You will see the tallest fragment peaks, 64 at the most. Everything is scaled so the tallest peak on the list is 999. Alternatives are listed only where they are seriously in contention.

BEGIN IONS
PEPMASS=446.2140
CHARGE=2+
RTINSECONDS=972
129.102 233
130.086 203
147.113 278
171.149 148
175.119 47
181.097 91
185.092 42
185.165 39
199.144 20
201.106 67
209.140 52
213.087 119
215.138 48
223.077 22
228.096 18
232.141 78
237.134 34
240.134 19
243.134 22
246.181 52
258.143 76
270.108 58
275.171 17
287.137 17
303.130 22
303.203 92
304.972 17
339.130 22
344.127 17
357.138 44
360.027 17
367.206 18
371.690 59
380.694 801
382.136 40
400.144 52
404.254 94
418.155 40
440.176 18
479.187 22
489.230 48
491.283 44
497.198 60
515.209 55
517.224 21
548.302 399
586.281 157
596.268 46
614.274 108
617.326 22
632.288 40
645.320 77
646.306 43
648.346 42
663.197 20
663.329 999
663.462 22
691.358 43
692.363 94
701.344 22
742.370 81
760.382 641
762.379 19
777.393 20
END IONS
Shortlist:
#1 MPN[Deamidated]GSTGVK, almost certain, 99%
Modifications: deamidation on N3
Calculated mass: 890.4168 Da
Precursor error: -3.7 ppm
Backbone bonds with an ion: 7 of 8
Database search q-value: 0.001
Taxon: Mus musculus
Explained peaks: 663.329 y7; 380.694 y8^2; 760.382 y8; 548.302 y6; 147.113 y1; 129.102 y1-H2O; 130.086 y1-NH3; 213.087 int PN[Deamidated]; 303.203 y3; 742.370 y8-H2O; 645.320 y7-H2O; 258.143 int TGV; 201.106 a2; 371.690 y8-H2O^2; 270.108 int PN[Deamidated]G; 515.209 int PN[Deamidated]GSTG; 246.181 y2; 491.283 y5; 357.138 int PN[Deamidated]GS; 646.306 y7-NH3; 185.092 int PN[Deamidated]-CO; 303.130 int GSTG; 240.134 int TGV-H2O; 344.127 b3

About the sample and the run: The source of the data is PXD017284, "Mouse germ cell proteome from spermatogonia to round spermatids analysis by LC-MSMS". The sample was obtained from Mus musculus. Digestion enzyme: trypsin. MS2 spectra: HCD, acquired on Q Exactive HF.